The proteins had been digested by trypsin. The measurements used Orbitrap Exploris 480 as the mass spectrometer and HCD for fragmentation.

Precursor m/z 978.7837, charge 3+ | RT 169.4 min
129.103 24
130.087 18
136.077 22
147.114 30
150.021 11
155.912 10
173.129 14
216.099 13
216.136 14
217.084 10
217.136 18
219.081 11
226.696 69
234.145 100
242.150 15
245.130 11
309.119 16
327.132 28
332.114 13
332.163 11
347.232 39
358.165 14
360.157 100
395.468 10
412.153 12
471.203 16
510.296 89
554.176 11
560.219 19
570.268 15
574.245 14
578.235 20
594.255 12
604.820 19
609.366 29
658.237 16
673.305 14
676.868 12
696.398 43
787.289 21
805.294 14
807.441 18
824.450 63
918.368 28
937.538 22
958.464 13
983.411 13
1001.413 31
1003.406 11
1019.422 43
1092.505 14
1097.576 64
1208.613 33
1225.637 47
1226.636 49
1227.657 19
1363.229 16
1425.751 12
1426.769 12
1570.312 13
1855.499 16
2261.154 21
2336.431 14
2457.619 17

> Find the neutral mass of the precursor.
Result 2933.329 Da; calc: (m/z − 1.00728) × 3.

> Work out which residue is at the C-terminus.
K (lysine).

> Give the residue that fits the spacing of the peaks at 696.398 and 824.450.
gap=128.052; residue=glutamine (Q); residue mass=128.059

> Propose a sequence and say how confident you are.
ESQSEDELTPFDMSIQC[Carbamidomethyl]IQSVYISK [99%]

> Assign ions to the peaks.
  129.103 y1-H2O
  130.087 y1-NH3
  136.077 imm Y
  147.114 y1
  216.099 SQ internal
  216.136 y2-H2O
  217.084 b2
  217.136 PF-CO internal
  219.081 MS internal
  234.145 y2
  242.150 IQ internal
  245.130 PF internal
  327.132 b3-H2O
  332.114 SED internal
  347.232 y3
  358.165 DEL internal
  360.157 PFD internal
  510.296 y4
  578.235 PFDMS internal
  609.366 y5
  658.237 b6-H2O
  696.398 y6
  787.289 b7-H2O
  805.294 b7
  824.450 y7
  918.368 b8
  937.538 y8
  958.464 y16++
  1001.413 b9-H2O
  1019.422 b9
  1097.576 y9
  1208.613 y10-NH3
  1225.637 y10
  1226.636 y10 13C
  1425.751 y12

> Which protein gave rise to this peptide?
X-ray repair cross-complementing protein 6 (XRCC6, P12956), residues 50 to 74.

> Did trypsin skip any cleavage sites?
None present.

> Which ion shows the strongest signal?
Assignment for m/z 234.145: y2, i.e. the last 2 residues (SK), charge 1+.

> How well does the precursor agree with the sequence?
Calculated m/z 978.7843 implies an error of -0.6 ppm.